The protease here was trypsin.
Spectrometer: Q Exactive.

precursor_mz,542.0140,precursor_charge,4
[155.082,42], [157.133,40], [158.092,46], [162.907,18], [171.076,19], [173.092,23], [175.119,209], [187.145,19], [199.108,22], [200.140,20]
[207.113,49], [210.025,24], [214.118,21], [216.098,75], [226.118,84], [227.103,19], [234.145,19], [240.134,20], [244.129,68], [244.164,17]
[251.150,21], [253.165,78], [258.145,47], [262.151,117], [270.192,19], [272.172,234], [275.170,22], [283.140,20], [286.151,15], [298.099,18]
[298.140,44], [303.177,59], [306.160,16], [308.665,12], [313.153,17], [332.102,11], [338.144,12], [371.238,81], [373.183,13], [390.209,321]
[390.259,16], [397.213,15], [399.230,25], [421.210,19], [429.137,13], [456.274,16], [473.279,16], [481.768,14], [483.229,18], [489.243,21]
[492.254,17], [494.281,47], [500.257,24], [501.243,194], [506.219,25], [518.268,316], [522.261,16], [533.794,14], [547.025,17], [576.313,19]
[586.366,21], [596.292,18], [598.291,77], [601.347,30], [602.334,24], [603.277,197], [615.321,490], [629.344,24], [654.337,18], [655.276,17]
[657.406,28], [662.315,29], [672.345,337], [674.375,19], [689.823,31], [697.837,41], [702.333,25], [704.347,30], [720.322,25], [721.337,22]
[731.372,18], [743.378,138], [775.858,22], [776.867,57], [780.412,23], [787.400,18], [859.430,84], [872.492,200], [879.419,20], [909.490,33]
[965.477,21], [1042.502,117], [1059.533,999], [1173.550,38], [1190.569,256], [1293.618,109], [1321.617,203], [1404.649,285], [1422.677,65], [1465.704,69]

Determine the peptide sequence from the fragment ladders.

In neutral form, the 4+ precursor at m/z 542.0140 has a mass of 2164.027 Da.

The y ions, taken from the C-terminus, build up from water plus a proton (19.018):
y1 175.119: +156.101 = R
y2 303.177: +128.058 = Q
y3 390.209: +87.032 = S
y4 518.268: +128.059 = Q
y5 615.321: +97.053 = P
y6 672.345: +57.024 = G
y7 743.378: +71.033 = A
How far from the last y ion to MH+? 1421.66 = a gap (residues unknown)

b series read N-terminus first; origin at a proton (1.007):
b2 270.192: +269.185 = a gap that may be L/I + R (this step gives no order)
b3 399.230: +129.038 = E
b 1059.533: +660.303 = a gap (residues unknown)
b 1190.569: +131.036 = M
b 1321.617: +131.048 = M
b 1422.677: +101.060 = T

Together the steps give <gap 269.185>E<gap 660.303>MMTAGPQSQR, with each open stretch written as its mass.

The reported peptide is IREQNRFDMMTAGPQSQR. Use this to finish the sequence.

Gap 269.185 -> IR (269.185)
Gap 660.303 -> QNRFD (660.298)
The whole peptide comes to 2164.027 Da, against 2164.027 measured.

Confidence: 0.99
Labelled peaks: 175.119 y1, 303.177 y2, 390.209 y3, 518.268 y4, 615.321 y5, 672.345 y6, 743.378 y7, 270.192 b2, 399.230 b3, 1059.533 b8, 1190.569 b9, 1321.617 b10, 1422.677 b11, 775.858 b13++, 158.092 y1-NH3, 286.151 y2-NH3, 373.183 y3-NH3, 500.257 y4-H2O, 501.243 y4-NH3, 598.291 y5-NH3, 654.337 y6-H2O, 253.165 b2-NH3, 780.412 b6-NH3, 1042.502 b8-NH3, 1173.550 b9-NH3, 1404.649 b11-H2O, 879.419 b15-H2O++, 371.238 a3, 1293.618 a10, 155.082 int GP, 173.092 int TA, 216.098 int QS, 226.118 int PQ, 283.140 int GPQ, 313.153 int PQS